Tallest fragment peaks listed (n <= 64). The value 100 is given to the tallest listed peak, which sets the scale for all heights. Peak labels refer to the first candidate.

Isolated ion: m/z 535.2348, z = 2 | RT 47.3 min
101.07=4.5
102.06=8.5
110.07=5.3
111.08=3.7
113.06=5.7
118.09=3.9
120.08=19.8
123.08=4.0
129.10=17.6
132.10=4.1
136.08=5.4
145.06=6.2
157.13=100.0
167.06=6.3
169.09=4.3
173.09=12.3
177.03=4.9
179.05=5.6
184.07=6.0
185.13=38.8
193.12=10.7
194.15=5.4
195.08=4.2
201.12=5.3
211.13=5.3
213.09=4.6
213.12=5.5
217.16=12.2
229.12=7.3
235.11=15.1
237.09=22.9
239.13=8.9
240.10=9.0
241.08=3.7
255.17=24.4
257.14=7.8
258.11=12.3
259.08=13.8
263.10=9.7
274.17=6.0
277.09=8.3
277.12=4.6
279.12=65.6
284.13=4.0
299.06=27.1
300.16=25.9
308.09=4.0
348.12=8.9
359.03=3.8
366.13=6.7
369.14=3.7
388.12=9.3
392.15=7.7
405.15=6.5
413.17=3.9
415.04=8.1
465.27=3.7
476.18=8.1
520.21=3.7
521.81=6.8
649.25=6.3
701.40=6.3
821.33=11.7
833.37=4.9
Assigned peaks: 237.09 y2 +M(+15.99)A | 366.13 y3 +E | 185.13 b2 +AL | 300.16 b3 +D | 833.37 b7 | 173.09 y2-CH4SO | 348.12 y3-H2O | 476.18 y4-H2O | 821.33 y7-CH4SO | 157.13 a2 | 392.15 internal-DFE | 405.15 internal-QEM(+15.99) | 520.21 internal-DFEQ | 101.07 Imm-Q | 102.06 Imm-E | 120.08 Imm-F
Putative IDs: {"ALDFEQEM(+15.99)A": "98%"}
Modified residues: oxidation on M8
Elemental formula: C45H68N10O18S
Theoretical neutral mass: 1068.4434 Da
Intensity explained: 41%
Backbone bonds with an ion: 4 of 8
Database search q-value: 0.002
Order not fixed by the main ion series: A1-L2, F4-Q6, M8-A9

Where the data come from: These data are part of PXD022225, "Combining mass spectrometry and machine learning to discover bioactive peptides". Sample origin: Mus musculus. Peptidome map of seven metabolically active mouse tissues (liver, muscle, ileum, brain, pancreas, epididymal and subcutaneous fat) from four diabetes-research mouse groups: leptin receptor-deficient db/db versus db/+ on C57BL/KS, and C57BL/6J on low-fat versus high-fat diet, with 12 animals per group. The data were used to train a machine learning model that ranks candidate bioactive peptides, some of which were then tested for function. Sample details: material: brain; strain: C57BL/KS; genotype: Lepr db/+; health: lean control; time: age 15 weeks. The workflow contained no protease digestion step. Frag. method: HCD.